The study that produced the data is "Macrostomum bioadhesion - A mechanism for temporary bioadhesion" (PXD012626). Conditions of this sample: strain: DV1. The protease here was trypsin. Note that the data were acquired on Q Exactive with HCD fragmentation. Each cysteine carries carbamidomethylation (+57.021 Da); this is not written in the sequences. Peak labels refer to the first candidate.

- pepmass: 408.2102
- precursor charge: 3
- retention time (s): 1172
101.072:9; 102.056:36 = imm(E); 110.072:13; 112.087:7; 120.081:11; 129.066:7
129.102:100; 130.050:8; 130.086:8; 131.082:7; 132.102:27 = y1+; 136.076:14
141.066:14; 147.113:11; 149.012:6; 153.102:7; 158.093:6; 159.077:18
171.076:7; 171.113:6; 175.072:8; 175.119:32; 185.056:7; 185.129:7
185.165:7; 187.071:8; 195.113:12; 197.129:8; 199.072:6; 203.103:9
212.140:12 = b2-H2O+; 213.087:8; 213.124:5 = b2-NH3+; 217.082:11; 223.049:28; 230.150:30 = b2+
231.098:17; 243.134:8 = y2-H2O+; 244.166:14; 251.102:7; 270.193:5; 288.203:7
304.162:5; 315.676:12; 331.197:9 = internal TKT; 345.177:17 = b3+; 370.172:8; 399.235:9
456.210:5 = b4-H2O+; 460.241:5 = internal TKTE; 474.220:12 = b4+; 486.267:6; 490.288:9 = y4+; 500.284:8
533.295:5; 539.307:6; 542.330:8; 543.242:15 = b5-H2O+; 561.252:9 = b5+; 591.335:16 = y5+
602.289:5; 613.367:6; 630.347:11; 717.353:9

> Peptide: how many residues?
Residue count: 11.

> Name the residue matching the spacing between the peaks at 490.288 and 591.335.
The interval measures 101.047 and matches threonine (T), residue mass 101.048.

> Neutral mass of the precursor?
1221.609 Da, where the mass equals 3 times (m/z − 1.00728).

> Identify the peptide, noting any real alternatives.
KTDESATKTEL
Certainty: 99%
Alternatives: none in contention

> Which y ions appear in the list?
y1, y4 and y5.

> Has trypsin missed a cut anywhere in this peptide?
It contains 2, located after K1 and K8.